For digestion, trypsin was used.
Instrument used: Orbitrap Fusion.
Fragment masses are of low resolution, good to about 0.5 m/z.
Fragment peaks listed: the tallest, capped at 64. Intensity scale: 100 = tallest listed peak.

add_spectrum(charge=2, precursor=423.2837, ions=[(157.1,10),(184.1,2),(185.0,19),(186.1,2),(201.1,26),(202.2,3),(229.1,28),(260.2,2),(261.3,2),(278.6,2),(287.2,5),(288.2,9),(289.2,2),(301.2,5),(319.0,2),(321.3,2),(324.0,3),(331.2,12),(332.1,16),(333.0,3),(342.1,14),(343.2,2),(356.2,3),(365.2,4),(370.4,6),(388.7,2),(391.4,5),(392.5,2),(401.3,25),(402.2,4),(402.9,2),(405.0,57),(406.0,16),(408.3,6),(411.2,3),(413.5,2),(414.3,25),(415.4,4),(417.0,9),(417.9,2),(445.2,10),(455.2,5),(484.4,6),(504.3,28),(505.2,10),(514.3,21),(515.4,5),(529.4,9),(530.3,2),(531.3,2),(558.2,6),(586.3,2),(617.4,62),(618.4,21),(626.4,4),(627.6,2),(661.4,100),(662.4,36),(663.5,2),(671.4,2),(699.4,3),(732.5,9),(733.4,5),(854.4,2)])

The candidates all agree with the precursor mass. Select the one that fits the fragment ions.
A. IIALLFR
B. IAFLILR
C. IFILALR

Best fit: B
The number of matched b and y ions is 3 for A, 11 for B and 5 for C.

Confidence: 99%
Assignments:
| m/z | ion |
|---|---|
| 157.1 | a2 or y1-18 |
| 185.0 | b2 |
| 288.2 | y2 |
| 331.2 | y5^2+ |
| 332.1 | b3 |
| 401.3 | y3 |
| 402.2 | y3 13C |
| 414.3 | precursor-18^2+ |
| 445.2 | b4 |
| 514.3 | y4 |
| 515.4 | y4 13C |
| 558.2 | b5 |
| 661.4 | y5 |
| 662.4 | y5 13C |
| 671.4 | b6 |
| 732.5 | y6 |
| 733.4 | y6 13C |